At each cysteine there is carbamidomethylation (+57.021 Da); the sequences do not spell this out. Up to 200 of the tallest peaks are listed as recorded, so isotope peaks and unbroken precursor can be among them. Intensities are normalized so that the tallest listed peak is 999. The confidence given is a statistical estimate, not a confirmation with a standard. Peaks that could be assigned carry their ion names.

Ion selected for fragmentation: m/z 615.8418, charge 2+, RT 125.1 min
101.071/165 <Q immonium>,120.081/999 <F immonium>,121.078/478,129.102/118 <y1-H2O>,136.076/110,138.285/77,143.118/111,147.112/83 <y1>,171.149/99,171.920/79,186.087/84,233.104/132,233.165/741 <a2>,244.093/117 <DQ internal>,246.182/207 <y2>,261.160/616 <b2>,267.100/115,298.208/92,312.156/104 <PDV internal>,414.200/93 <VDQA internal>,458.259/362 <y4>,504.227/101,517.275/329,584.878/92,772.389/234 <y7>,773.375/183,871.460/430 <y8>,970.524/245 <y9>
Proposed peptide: FLVVDQAPDVK
Est. probability: 0.99
Competing matches: none
Formula: C57H91N13O17 | Precursor mass error: +2.8 ppm | Share of listed intensity explained: 68% | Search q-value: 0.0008 | Protein match: Uncharacterized protein (LOC112275284, A0A2K1IN82) | Protein positions: 73-83 | Taxon: Physcomitrium patens

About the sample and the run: Source species: Physcomitrium patens. Sample conditions: material: protonema; treatment: low light; mixed genotypes: wild type background (plastid roGFP2 sensor line) and gr1 knockout. The digest was prepared with trypsin. The mass spectrometer used was Q Exactive, with HCD as the fragmentation method.